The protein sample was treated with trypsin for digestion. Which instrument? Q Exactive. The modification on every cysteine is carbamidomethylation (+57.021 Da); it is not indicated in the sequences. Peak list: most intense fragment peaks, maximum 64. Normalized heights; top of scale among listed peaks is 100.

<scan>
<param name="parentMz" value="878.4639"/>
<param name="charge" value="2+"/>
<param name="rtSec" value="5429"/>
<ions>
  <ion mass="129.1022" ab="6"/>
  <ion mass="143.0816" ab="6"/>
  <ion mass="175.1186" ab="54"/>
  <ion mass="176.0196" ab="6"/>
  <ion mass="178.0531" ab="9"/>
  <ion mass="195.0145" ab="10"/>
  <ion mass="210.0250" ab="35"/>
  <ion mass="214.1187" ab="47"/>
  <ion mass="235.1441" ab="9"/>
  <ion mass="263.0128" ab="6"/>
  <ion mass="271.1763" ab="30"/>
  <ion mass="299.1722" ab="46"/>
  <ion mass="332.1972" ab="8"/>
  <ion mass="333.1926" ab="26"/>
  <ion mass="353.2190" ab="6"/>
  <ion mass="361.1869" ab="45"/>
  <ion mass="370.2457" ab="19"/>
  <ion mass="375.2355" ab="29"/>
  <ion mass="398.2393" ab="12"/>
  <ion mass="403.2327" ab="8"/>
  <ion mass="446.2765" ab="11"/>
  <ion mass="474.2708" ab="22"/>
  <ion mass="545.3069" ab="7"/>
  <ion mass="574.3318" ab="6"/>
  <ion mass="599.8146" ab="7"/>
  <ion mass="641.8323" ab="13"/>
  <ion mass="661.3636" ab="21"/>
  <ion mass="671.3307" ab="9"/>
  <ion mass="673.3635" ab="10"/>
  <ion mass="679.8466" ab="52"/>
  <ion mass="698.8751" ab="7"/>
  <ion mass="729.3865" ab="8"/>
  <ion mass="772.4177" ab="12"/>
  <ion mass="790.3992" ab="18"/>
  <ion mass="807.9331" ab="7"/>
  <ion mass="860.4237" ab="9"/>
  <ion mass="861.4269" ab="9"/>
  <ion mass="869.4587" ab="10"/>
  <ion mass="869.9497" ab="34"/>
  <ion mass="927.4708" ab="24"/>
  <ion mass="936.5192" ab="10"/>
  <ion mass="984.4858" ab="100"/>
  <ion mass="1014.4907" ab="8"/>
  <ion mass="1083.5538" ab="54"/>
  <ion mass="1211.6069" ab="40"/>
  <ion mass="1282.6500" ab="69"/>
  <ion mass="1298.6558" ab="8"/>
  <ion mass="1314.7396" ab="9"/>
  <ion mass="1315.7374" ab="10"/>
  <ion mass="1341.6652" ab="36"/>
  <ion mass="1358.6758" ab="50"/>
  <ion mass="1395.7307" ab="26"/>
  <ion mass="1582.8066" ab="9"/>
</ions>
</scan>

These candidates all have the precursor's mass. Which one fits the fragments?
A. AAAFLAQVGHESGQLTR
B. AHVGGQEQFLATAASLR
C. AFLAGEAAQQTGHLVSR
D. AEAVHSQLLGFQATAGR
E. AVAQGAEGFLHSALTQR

Answer: A
Per candidate, the matched b and y ions number 17 for A, 3 for B, 3 for C, 1 for D and 1 for E.

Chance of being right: 99%
Explained peaks: 984.4858 y9, 1282.6500 y12, 175.1186 y1, 1083.5538 y10, 214.1187 b3, 299.1722 AQV internal, 361.1869 b4, 1211.6069 y11, 869.9497 prec-NH3²⁺, 333.1926 a4, 1395.7307 y13, 927.4708 y8, 474.2708 b5, 661.3636 y6, 790.3992 y7, 641.8323 y12²⁺, 446.2765 a5, 869.4587 prec-H2O²⁺, 673.3635 b7, 332.1972 AFL internal, 403.2327 AAFL internal, 545.3069 b6, 574.3318 y5, 143.0816 b2